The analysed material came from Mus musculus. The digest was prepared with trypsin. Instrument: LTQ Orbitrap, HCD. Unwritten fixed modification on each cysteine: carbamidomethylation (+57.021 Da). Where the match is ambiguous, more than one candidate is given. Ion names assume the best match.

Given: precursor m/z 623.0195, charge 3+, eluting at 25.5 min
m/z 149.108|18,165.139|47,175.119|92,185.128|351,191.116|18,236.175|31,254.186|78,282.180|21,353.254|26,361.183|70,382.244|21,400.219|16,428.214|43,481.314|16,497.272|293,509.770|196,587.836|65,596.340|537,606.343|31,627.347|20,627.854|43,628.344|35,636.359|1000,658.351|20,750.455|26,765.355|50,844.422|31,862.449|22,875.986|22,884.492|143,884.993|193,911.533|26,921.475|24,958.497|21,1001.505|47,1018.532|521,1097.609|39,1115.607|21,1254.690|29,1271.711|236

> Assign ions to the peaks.
636.359: y10 2+; 596.340: b5; 1018.532: y8; 497.272: internal PK[Dimethyl]QD; 1271.711: y10; 509.770: y8 2+; 884.993: y14 2+ isotope; 884.492: y14 2+; 175.119: y1; 254.186: internal PK[Dimethyl]; 361.183: y3; 587.836: y9 2+; 765.355: y6; 1001.505: y8-NH3; 1254.690: y10-NH3; 353.254: b3; 750.455: internal PK[Dimethyl]QDPK[Dimethyl]; 921.475: y7; 875.986: y14-NH3 2+; 382.244: internal PK[Dimethyl]Q; 658.351: internal PK[Dimethyl]FQE; 481.314: b4; 400.219: internal K[Dimethyl]QD

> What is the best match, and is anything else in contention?
[Dimethyl]-APK[Dimethyl]QDPK[Dimethyl]PK[Dimethyl]FQEGER
How sure: 90%

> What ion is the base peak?
m/z 636.359: y10 2+, the last 10 residues (PKPKFQEGER), charge 2+.

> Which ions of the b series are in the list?
b3, b4 and b5.

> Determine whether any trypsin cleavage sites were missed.
No site was missed.

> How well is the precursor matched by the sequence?
Against the calculated m/z of 623.0194, the error is +0.2 ppm.